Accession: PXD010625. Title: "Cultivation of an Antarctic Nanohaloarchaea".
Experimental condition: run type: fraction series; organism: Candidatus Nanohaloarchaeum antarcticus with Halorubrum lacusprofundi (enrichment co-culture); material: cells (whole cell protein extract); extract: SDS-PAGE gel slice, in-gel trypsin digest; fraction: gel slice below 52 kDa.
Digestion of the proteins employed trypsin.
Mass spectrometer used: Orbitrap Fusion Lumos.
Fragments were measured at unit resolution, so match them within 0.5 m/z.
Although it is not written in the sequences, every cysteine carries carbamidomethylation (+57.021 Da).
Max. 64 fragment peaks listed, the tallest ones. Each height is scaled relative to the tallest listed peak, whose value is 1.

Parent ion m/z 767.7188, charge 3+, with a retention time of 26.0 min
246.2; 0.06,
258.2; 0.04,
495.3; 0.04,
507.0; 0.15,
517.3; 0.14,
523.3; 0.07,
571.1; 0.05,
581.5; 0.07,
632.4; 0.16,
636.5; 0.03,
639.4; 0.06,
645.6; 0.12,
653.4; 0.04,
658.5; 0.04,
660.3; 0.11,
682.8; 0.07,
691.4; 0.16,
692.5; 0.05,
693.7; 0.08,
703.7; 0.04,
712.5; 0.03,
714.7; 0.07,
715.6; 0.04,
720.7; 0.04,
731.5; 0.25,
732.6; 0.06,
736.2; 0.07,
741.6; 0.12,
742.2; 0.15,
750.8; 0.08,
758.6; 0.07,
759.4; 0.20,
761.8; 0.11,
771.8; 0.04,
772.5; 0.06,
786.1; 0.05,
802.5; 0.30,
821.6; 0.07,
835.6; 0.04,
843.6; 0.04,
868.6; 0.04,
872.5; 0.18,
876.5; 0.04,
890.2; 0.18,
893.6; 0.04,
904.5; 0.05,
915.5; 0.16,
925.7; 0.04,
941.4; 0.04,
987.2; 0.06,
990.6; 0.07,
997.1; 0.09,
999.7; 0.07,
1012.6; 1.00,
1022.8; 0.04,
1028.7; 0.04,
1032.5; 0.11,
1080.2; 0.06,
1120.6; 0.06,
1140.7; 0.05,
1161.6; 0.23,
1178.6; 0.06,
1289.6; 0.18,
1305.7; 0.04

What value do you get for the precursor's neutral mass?
Multiplying (m/z − 1.00728) by 3 gives a neutral mass of 2300.135 Da.

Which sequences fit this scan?
AADAGHHVLCEKPLAVDAAEAR (confidence 99%)

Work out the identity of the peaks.
mz,ion
246.2,y2
517.3,y5
632.4,y6
731.5,y7
802.5,y8
915.5,y9
1012.6,y10
507.0,y10++
1140.7,y11
821.6,y15++
890.2,y16++
987.2,y18++
1022.8,y19++
1080.2,y20++
258.2,b3
523.3,b6
660.3,b7
759.4,b8
872.5,b9
1032.5,b10
1161.6,b11
581.5,b11++
1289.6,b12
645.6,b12++
786.1,b15++
835.6,b16++
1028.7,b20++
741.6,b14-H2O++
761.8,p-H2O+++
732.6,y7 M+1